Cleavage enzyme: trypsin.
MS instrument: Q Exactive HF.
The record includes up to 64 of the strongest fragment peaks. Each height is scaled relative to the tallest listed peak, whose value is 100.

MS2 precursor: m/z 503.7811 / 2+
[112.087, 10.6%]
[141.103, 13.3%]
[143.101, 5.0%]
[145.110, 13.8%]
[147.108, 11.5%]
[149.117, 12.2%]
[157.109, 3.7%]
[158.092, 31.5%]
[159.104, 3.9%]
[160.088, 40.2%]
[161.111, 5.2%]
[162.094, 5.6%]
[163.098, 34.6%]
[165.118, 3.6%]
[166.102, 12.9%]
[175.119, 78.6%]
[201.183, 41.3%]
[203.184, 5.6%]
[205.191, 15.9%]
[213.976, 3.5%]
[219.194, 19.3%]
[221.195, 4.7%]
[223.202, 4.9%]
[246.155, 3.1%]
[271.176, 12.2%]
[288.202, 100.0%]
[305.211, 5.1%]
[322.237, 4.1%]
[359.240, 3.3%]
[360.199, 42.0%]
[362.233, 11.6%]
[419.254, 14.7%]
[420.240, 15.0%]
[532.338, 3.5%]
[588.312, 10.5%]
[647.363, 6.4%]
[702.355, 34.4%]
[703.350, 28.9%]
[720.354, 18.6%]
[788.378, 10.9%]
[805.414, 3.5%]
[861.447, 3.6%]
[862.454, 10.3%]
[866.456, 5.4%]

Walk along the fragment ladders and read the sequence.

In neutral form, the 2+ precursor at m/z 503.7811 has a mass of 1005.548 Da.

Series: y; read from: C-terminus; start: water plus a proton (19.018):
y1 175.119: +156.101 = R
y2 246.155: +71.036 = A
y3 360.199: +114.044 = N
y5 588.312: +228.113 = maybe D + L/I, or E + V, or M + P; order not shown
From the last y ion to the whole peptide (MH+): 418.24 = possibly N, or G + G, after taking off the terminal +304.21

b ions: N-terminus first, starting mass one proton (1.007):
b1 362.233: +361.226 = G with the terminal +304.21
b2 419.254: +57.021 = G
b3 532.338: +113.084 = L/I
b4 647.363: +115.025 = D
What is left from the last b ion to MH+ less water: 341.18 = a stretch that the mass alone does not identify

Peptide: [+304.2054]-GGLDNAR | calculated mass: 1005.551 Da. The masses do not tell L from I, so that choice is not read from the ladders.

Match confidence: very high
Marked peaks:
m/z 112.087: Imm-R-17
m/z 157.109: y(1)-18
m/z 158.092: y(1)-17
m/z 175.119: y(1)
m/z 246.155: y(2)
m/z 305.211: whole tag
m/z 360.199: y(3)
m/z 362.233: b(1)
m/z 419.254: b(2)
m/z 532.338: b(3)
m/z 588.312: y(5)
m/z 647.363: b(4)